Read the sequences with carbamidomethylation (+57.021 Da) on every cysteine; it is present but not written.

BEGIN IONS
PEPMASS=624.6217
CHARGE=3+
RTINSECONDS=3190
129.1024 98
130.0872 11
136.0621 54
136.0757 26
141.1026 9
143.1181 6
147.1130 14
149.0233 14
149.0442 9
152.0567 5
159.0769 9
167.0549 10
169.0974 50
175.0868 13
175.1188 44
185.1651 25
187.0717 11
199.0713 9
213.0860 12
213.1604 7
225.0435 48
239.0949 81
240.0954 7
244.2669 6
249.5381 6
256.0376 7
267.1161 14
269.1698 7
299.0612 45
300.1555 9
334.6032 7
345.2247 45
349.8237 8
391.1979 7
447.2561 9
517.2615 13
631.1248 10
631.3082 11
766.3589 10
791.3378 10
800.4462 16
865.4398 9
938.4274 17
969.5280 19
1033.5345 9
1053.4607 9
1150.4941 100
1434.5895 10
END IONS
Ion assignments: 175.12: y1 +R, 345.22: y3 +GI, 791.34: y7, 938.43: y8 +F, 1053.46: y9 +D, 1150.49: y10 +P, 187.07: b2 +DA, 300.16: b3 +I, 159.08: a2, 136.08: Imm-Y
Ranking:
  DAIYMKPDFSDEDGIR (99%)
Error: +1.4 ppm
Matched intensity: 28%
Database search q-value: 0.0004

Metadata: Conditions of this sample: organism: Bacillus sp. Protein cleavage by trypsin.